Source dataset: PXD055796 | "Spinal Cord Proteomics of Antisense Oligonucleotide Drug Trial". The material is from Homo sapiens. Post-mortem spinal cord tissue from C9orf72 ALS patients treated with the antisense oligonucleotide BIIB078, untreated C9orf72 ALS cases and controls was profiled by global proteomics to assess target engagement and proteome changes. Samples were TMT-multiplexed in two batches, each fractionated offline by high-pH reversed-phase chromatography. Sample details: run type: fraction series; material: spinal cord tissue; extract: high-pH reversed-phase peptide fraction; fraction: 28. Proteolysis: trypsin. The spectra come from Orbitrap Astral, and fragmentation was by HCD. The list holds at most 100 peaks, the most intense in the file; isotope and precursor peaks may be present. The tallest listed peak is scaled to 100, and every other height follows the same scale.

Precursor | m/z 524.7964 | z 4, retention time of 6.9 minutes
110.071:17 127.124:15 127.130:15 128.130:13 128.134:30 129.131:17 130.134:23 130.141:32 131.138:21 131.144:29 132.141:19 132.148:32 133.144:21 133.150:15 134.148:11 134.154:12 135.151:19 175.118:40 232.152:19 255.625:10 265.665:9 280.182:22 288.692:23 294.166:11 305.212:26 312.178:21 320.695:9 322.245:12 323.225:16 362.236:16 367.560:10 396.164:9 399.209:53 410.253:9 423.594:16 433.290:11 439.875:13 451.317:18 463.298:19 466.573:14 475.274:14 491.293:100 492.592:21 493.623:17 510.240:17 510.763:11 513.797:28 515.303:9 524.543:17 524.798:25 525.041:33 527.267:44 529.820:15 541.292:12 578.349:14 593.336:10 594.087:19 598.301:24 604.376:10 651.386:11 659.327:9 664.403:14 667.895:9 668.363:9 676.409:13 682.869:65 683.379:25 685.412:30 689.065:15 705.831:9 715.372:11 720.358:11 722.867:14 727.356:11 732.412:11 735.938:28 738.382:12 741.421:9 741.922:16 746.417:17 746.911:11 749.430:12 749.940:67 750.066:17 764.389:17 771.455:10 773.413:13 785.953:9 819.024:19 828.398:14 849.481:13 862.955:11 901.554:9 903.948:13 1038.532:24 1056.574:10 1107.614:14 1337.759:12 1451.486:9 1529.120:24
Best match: [TMTpro]-WLQGLRPLTEAQSHR, probability 0.99
Calculated mass: 2095.1611 Da
Error: -2.2 ppm
Share of listed intensity explained: 57%
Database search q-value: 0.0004
Neutral mass: 2095.156 Da
Fragment ions: 110.071 H immonium | 127.124 reporter | 127.130 reporter | 128.130 reporter | 128.134 reporter | 129.131 reporter | 130.134 reporter | 130.141 reporter | 131.138 reporter | 131.144 reporter | 132.141 reporter | 132.148 reporter | 133.144 reporter | 133.150 reporter | 134.148 reporter | 134.154 reporter | 135.151 reporter | 175.118 y(1) | 255.625 y(4)-NH3++ | 294.166 y(2)-H2O | 305.212 intact tag | 312.178 y(2) | 399.209 y(3) | 463.298 a(1) | 491.293 b(1) | 510.240 y(4)-NH3 | 510.763 y(9)-H2O++ | 524.798 precursor++++ | 527.267 y(4) | 529.820 b(6)++ | 578.349 b(7)++ | 598.301 y(5) | 604.376 b(2) | 676.409 b(9)-H2O++ | 682.869 y(12)++ | 685.412 b(9)++ | 727.356 y(6) | 738.382 y(13)-NH3++ | 741.421 b(10)-NH3++ | 741.922 b(10)-NH3++ M+1 | 749.940 b(10)++ | 771.455 b(4)-H2O | 828.398 y(7) | 849.481 b(12)++ | 1038.532 y(9)